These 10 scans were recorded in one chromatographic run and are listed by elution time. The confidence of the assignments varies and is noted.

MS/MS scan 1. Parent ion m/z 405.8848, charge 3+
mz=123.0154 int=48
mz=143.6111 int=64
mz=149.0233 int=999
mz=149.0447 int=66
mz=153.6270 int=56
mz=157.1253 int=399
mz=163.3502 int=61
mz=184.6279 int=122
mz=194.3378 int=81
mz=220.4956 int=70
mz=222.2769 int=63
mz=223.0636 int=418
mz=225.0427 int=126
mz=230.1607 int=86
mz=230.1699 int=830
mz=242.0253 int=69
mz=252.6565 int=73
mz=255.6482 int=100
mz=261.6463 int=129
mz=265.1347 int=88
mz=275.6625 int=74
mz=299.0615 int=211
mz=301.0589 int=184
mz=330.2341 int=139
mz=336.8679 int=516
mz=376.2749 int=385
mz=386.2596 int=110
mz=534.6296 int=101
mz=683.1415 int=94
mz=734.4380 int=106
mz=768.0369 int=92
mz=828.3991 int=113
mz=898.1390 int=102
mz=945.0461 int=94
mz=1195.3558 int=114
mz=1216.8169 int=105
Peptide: no peptide assigned

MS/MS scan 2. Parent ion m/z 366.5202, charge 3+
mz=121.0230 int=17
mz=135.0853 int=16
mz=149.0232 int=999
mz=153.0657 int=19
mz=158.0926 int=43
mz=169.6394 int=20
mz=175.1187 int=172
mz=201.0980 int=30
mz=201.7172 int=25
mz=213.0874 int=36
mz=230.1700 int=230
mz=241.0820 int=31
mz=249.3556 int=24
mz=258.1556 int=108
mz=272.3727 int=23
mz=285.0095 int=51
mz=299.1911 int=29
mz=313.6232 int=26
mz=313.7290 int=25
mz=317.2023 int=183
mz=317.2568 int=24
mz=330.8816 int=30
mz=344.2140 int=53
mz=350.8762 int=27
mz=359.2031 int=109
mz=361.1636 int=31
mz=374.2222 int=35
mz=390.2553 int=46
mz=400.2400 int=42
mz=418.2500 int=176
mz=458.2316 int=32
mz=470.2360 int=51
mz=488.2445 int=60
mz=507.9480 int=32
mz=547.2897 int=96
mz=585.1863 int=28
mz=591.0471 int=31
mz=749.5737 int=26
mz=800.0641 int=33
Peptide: unidentified

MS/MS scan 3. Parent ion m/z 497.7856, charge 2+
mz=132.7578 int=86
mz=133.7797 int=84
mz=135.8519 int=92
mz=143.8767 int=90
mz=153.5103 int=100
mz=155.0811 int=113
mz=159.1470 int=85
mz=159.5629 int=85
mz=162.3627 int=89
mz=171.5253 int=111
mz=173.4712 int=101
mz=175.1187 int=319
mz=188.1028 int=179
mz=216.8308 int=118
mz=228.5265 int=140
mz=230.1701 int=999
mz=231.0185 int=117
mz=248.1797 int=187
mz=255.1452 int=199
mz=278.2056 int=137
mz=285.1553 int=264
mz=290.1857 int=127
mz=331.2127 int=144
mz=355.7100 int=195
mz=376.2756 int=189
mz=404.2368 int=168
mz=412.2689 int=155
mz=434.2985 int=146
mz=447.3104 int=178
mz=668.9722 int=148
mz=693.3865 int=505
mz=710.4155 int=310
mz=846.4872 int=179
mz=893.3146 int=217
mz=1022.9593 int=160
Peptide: not identified

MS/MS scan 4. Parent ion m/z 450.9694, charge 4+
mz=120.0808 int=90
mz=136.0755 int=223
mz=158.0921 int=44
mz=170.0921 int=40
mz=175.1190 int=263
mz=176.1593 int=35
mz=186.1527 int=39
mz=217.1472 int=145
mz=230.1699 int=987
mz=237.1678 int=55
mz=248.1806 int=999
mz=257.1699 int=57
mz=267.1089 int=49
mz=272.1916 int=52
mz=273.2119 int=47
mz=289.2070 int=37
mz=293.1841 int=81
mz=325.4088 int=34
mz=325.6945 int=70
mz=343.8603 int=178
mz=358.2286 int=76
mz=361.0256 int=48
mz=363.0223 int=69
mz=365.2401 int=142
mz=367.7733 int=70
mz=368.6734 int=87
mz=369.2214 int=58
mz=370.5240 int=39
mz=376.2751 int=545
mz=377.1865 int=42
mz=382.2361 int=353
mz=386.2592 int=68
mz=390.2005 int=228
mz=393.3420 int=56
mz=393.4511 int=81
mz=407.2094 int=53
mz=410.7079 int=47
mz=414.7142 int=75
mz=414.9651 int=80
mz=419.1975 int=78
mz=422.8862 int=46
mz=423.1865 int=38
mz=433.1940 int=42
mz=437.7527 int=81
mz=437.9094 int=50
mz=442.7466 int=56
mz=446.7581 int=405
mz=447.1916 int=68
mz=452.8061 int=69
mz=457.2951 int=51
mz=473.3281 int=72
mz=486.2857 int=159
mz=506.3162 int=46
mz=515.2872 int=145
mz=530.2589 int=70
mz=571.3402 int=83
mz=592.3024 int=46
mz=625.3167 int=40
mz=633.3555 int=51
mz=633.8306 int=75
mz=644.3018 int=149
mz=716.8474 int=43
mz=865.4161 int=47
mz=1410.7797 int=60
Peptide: no reliable match

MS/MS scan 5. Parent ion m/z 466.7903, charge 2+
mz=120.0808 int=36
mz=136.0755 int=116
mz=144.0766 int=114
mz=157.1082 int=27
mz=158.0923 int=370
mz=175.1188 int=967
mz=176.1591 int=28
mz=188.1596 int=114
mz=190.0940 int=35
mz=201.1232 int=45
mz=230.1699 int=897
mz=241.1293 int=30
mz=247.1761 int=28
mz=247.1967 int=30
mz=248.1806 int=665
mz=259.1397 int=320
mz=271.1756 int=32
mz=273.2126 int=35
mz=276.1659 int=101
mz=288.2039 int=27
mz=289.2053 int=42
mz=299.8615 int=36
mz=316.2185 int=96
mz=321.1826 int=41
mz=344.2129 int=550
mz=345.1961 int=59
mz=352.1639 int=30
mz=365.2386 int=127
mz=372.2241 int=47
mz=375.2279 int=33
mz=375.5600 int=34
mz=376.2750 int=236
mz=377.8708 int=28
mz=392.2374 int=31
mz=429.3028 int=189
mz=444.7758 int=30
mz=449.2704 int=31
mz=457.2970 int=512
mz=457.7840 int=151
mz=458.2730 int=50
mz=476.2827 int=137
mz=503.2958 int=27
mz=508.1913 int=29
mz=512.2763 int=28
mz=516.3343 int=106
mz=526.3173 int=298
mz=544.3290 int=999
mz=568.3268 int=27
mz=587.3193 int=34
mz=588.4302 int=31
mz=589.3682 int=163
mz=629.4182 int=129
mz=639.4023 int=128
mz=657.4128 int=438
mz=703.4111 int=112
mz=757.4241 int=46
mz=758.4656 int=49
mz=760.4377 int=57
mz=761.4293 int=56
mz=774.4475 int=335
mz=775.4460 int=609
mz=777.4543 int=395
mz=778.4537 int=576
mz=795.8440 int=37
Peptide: (+229.16)-GGLTSIR - low
Fragment ions: 157.11 (y1-18); 158.09 (y1-17); 175.12 (y1); 230.17 (cleaved tag); 271.18 (y2-17); 288.20 (y2); 316.22 (a2); 344.21 (b2); 429.30 (a3); 457.30 (b3); 457.78 (precursor-18^2+); 458.27 (precursor-17^2+); 476.28 (y4); 589.37 (y5); 758.47 (b6)

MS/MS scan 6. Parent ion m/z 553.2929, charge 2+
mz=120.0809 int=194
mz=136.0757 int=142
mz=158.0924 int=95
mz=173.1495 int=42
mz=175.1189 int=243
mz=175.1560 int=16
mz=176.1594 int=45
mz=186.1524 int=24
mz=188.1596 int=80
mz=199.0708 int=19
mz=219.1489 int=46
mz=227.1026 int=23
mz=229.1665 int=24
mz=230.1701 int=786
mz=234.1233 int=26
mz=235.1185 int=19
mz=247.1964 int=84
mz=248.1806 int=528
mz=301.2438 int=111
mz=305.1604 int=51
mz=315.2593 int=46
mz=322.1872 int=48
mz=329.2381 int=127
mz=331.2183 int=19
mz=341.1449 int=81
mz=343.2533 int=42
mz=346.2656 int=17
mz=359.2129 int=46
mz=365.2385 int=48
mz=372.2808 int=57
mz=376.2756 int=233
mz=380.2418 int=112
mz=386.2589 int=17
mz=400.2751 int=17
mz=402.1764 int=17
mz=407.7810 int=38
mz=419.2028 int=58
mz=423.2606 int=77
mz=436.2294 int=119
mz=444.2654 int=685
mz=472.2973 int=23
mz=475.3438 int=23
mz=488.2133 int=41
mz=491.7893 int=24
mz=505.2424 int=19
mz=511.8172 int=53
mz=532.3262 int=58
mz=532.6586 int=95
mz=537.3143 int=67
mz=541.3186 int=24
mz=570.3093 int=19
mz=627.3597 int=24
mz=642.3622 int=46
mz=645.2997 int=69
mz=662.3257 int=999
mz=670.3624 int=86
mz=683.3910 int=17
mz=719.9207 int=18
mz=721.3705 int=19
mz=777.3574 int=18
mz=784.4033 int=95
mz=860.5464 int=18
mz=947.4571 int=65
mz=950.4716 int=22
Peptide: unidentified

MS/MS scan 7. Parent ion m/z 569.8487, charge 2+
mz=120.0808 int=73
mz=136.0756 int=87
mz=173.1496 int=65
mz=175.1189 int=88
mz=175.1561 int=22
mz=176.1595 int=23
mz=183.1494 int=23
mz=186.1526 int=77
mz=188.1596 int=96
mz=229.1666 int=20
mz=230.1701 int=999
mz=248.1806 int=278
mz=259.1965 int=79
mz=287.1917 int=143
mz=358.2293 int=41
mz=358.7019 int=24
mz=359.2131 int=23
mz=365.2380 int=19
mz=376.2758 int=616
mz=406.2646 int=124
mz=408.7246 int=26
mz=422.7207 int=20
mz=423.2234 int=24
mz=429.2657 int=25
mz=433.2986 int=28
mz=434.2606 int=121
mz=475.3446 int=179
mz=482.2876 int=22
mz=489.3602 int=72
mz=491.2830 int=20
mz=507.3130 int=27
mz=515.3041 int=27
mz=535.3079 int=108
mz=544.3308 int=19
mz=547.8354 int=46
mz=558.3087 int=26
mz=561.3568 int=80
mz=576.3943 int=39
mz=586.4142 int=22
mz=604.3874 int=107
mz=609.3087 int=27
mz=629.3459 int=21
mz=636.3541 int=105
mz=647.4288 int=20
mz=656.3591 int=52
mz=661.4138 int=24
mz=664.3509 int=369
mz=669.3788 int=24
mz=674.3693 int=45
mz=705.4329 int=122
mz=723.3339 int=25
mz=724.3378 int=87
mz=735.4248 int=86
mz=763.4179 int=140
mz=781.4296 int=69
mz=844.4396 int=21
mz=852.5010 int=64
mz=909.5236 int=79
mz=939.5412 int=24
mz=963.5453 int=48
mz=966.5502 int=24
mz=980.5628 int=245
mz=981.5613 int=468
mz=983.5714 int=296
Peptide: unidentified

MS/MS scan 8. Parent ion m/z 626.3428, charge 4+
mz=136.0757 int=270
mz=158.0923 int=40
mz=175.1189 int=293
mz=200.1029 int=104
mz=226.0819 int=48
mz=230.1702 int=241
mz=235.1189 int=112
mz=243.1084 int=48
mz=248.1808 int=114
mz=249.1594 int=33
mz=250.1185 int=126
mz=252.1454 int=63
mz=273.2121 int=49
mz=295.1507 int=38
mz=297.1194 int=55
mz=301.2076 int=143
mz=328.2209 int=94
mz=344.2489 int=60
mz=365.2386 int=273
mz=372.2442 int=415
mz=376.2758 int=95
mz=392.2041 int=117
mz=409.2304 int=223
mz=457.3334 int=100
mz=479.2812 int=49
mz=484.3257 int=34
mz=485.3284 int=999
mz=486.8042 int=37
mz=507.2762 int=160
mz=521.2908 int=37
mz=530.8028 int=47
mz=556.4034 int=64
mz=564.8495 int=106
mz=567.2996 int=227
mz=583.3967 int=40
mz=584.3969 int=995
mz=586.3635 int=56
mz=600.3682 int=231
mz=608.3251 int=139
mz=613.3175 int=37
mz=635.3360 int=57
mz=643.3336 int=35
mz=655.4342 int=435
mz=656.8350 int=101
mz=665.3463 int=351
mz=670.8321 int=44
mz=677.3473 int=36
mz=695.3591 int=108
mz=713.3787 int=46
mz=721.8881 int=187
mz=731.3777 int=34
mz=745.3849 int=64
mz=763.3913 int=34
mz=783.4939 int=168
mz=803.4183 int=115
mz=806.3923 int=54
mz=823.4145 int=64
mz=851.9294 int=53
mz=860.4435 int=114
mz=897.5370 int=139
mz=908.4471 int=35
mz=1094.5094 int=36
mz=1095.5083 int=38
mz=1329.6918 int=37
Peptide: not identified

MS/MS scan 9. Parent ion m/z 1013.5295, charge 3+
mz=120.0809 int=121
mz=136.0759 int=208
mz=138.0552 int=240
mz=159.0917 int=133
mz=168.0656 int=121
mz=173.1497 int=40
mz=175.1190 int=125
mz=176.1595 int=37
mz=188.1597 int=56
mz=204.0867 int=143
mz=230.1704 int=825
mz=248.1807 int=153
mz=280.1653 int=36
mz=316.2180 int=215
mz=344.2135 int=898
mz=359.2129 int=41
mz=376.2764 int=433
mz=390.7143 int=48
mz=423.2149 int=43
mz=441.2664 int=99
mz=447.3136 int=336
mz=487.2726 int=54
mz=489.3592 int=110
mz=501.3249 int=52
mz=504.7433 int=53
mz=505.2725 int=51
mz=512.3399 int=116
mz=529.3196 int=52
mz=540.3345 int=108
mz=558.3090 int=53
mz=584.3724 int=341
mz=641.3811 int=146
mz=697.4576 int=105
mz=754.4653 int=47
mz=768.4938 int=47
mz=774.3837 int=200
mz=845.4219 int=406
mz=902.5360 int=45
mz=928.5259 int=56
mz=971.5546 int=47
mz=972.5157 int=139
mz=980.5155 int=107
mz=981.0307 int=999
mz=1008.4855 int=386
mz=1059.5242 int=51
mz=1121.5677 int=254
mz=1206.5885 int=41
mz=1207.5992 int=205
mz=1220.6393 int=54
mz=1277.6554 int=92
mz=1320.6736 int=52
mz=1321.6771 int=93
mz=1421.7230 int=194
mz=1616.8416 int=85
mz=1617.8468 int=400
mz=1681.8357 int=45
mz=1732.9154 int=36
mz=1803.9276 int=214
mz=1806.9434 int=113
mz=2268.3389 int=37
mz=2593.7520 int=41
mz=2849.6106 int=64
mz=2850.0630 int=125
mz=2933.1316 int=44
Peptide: unidentified

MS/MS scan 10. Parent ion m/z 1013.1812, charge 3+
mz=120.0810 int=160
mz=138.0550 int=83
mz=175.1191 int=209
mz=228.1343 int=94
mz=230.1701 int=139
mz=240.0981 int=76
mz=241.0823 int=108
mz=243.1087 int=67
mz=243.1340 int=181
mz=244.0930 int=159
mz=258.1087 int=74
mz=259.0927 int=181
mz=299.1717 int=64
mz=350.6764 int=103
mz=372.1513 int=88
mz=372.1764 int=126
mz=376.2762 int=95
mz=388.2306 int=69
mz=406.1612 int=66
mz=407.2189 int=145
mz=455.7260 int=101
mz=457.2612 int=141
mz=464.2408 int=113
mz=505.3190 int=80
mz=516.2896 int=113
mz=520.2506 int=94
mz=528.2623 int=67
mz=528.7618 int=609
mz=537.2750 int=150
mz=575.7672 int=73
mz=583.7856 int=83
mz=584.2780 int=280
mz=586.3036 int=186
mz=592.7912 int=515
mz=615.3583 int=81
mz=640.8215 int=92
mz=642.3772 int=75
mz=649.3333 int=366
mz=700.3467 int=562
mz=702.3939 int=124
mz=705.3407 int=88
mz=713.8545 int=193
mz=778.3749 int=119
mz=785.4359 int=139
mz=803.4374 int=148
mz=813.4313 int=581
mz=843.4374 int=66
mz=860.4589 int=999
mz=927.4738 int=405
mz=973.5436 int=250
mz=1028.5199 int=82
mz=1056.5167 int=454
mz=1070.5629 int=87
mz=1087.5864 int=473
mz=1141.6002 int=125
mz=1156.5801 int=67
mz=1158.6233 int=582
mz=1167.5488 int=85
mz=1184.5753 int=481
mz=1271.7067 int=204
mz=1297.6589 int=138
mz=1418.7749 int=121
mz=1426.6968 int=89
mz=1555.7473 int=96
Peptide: (+229.16)-M(+15.99)GSENLNEQLEEFLANIGTSVQNVR - high
Mods: a TMT 6/10/11-plex tag on the N-terminus and oxidation on M1; Chemical formula: C125[13C]4H210N35[15N]O46S; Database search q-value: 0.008
Fragment ions: 120.08 (imm F); 175.12 (y1); 230.17 (cleaved tag); 299.17 (internal LAN); 372.15 (internal NEQ); 372.18 (internal LEE); 388.23 (y3); 406.16 (internal EEF); 457.26 (b3-64); 516.29 (y4); 586.30 (b4-64); 615.36 (y5); 700.35 (b5-64); 702.39 (y6); 803.44 (y7); 813.43 (b6-64); 843.44 (y8-17); 860.46 (y8); 927.47 (b7-64); 973.54 (y9); 1056.52 (b8-64); 1070.56 (y10-17); 1087.59 (y10); 1141.60 (y11-17); 1158.62 (y11); 1184.58 (b9-64); 1271.71 (y12); 1297.66 (b10-64); 1418.77 (y13); 1426.70 (b11-64); 1555.75 (b12-64)

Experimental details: The biological source of the sample is Homo sapiens. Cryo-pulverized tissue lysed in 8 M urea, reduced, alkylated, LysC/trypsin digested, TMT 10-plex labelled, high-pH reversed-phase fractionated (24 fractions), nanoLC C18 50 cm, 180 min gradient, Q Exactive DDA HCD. Proteins were subjected to digestion with trypsin. MS/MS on Q Exactive, fragmentation by HCD.